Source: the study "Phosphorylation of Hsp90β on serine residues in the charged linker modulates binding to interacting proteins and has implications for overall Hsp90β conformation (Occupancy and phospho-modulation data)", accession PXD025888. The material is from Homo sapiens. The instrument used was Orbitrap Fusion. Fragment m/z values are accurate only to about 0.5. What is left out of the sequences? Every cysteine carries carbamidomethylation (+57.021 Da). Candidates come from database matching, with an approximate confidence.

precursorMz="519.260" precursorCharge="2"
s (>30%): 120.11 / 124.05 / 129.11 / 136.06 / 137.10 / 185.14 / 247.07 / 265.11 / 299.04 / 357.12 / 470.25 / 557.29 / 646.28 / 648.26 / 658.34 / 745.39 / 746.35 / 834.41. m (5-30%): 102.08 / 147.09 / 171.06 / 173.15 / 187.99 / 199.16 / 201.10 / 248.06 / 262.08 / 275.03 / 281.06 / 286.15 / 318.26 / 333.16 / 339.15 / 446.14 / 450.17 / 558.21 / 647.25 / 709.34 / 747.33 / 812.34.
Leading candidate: EYSTSIATR(+10), probability 99%
Chemical formula: C37[13C]6H70N8[15N]4O17; Bonds covered: 7 of 8; Order not shown by the fragments: E1-Y2
Labelled peaks: y1 = 185.14, y2 = 286.15, y3 = 357.12, y4 = 470.25, y5 = 557.29, y6 = 658.34, y7 = 745.39, y3-H2O = 339.15, b2-H2O = 275.03, a1 = 102.08, a2 = 265.11, immonium Y = 136.06, y5 13C = 558.21, y7 13C = 746.35